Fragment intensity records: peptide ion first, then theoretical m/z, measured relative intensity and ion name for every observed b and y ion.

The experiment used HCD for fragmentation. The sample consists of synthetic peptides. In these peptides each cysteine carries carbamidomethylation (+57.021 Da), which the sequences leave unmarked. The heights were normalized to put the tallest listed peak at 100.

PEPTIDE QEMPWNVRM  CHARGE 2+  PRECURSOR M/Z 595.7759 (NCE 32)
150.058 8 y1
258.108 21 b2
306.159 3 y2
389.149 8 b3
401.705 35 y6^2+
405.228 7 y3
467.225 4 y7^2+
519.271 16 y4
521.250 6 b8^2+
705.350 22 y5
802.403 100 y6
933.443 33 y7
1062.486 4 y8

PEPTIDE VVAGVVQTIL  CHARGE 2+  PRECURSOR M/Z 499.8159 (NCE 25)
132.102 89 y1
199.144 92 b2
245.186 35 y2
270.181 11 b3
327.203 56 b4
346.234 7 y3
426.271 48 b5
474.292 11 y4
525.340 24 b6
573.361 13 y5
653.398 38 b7
754.446 100 b8
800.488 11 y8
867.530 18 b9

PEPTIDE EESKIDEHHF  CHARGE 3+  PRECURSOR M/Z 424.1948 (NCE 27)
166.086 51 y1
220.606 11 y3^2+
285.127 37 y4^2+
303.145 50 y2
342.640 27 y5^2+
399.182 17 y6^2+
440.204 20 y3
463.230 25 y7^2+
506.746 100 y8^2+
553.249 13 b9^2+
569.247 19 y4
571.267 11 y9^2+
702.330 4 b6
797.358 37 y6

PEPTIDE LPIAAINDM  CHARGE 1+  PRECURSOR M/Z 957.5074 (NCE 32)
211.144 38 b2
265.085 4 y2
324.228 19 b3
379.128 12 y3
395.265 47 b4
466.302 100 b5
492.212 4 y4
563.249 2 y5
579.386 18 b6
634.286 4 y6
693.429 7 b7
808.456 9 b8
844.423 5 y8

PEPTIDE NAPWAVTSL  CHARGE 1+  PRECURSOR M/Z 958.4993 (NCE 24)
283.140 3 b3
469.219 7 b4
490.287 5 y5
540.257 39 b5
639.325 85 b6
740.373 40 b7
773.419 100 y7
827.405 30 b8
844.456 4 y8

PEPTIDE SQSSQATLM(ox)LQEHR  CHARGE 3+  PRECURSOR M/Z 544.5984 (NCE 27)
175.119 2 y1
216.098 34 b2
303.130 6 b3
312.178 4 y2
415.203 2 y6^2+
441.220 4 y3
471.745 2 y7^2+
522.269 5 y8^2+
557.787 10 y9^2+
569.279 6 y4
621.817 7 y10^2+
665.333 20 y11^2+
682.363 7 y5
708.849 100 y12^2+
829.398 6 y6
942.483 4 y7
1043.530 4 y8
1114.567 3 y9

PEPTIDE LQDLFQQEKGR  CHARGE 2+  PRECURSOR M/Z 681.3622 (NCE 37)
175.119 17 y1
232.140 27 y2
242.150 42 b2
357.177 89 b3
360.235 41 y3
446.735 10 y7^2+
470.261 3 b4
489.278 25 y4
503.277 9 y8^2+
560.791 4 y9^2+
617.337 45 y5
624.820 3 y10^2+
745.395 59 y6
892.464 100 y7
1005.548 51 y8
1120.575 97 y9
1248.633 6 y10

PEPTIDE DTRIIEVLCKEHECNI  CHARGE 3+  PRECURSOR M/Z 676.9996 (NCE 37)
132.102 16 y1
217.082 10 b2
246.145 9 y2
364.701 9 b6^2+
373.183 13 b3
406.175 4 y3
486.267 18 b4
599.351 20 b5
672.277 6 y5
679.361 9 b11^2+
728.394 100 b6
747.890 22 b12^2+
801.320 4 y6
812.412 16 b13^2+
827.462 65 b7
892.427 18 b14^2+
929.415 4 y7
940.546 23 b8
949.448 6 b15^2+
1089.445 8 y8
1100.577 10 b9
1202.529 3 y9
1228.672 5 b10

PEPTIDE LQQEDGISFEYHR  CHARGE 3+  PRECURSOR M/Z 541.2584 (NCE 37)
175.119 41 y1
238.124 3 y3^2+
242.150 25 b2
302.646 1 y4^2+
312.178 22 y2
370.208 4 b3
376.180 8 y5^2+
419.696 14 y6^2+
475.241 53 y3
476.238 12 y7^2+
499.251 2 b4
504.749 4 y8^2+
562.262 2 y9^2+
604.284 52 y4
614.278 2 b5
671.299 4 b6
751.352 38 y5
838.384 100 y6
951.468 6 y7
1008.490 15 y8
1123.517 12 y9
1252.559 4 y10

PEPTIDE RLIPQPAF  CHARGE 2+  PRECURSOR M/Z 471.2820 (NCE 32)
166.086 10 y1
237.123 4 y2
240.668 4 b4^2+
270.192 3 b2
304.698 10 b5^2+
334.176 20 y3
353.224 1 b6^2+
383.277 35 b3
480.329 2 b4
608.388 100 b5
776.478 8 b7

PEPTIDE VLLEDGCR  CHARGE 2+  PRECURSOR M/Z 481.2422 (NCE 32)
175.119 11 y1
213.160 38 b2
326.244 2 b3
375.166 3 y6^2+
392.171 30 y3
507.198 28 y4
636.241 49 y5
749.325 100 y6
862.409 16 y7

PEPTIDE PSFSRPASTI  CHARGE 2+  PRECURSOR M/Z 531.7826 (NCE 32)
132.102 12 y1
185.092 23 b2
233.150 6 y2
415.711 3 b8^2+
466.235 4 b9^2+
488.271 7 y5
575.294 6 b5
644.373 5 y6
731.405 22 y7
743.383 4 b7
830.416 8 b8
878.473 58 y8
931.463 9 b9
965.505 100 y9